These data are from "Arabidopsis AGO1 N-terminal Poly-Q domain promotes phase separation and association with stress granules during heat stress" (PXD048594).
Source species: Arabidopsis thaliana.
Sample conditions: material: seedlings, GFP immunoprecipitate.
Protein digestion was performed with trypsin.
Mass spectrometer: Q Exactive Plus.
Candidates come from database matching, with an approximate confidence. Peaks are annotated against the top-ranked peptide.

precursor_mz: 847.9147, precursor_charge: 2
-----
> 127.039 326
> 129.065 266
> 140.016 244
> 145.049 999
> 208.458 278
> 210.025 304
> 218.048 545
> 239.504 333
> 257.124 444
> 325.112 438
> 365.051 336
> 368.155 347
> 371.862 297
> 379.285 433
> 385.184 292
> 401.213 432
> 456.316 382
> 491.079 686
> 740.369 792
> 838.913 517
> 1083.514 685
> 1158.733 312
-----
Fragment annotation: b2+ 257.124 | b3-NH3+ 368.155 | b3+ 385.184 | y3+ 401.213 | b6+ 740.369 | parent-H2O++ 838.913 | y9+ 1083.514
Sequence: QQQQVQNTPNQPER
How sure: 0.90
Not ruled out: nothing close
Mods: none
Elemental formula: C68H111N25O26
Cleavages seen: 5 of 13
Observed mass: 1693.815 Da
Stretches of unproven order: Q4-V5, N7-Q11, P12-R14